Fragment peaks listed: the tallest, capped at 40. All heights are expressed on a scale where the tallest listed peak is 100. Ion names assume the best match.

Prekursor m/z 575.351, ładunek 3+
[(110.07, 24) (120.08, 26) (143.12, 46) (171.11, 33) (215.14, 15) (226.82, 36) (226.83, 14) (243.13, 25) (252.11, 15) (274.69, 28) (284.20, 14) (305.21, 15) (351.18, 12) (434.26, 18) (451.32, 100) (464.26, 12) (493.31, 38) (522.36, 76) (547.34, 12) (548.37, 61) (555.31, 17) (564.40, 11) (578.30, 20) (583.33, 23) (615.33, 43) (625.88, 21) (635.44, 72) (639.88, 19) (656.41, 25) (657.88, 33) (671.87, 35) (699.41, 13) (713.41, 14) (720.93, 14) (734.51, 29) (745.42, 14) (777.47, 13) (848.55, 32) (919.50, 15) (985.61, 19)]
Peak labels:
451.32 → y1
522.36 → y2
635.44 → y3
143.12 → a2
493.31 → y6^2
171.11 → b2
848.55 → y5
734.51 → y4
243.13 → int(LE)
656.41 → y10^2
110.07 → imm. H
985.61 → y6
215.14 → int(LE-CO)
252.11 → int(HN)
305.21 → tag ion
720.93 → y11^2
284.20 → b3
777.47 → y12^2
351.18 → int(VHN)
464.26 → int(HNVL)
Proposed sequence: AVLEVAGVHNVLAK[+304.2071], confident, 99%
Calculated mass: 1723.0317 Da
Intensity explained: 57%
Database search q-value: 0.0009
Observed mass: 1723.031 Da
Residues whose order the peaks leave open: A1-V2, V5-V8

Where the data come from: Enzyme: trypsin. Run on Orbitrap Fusion Lumos.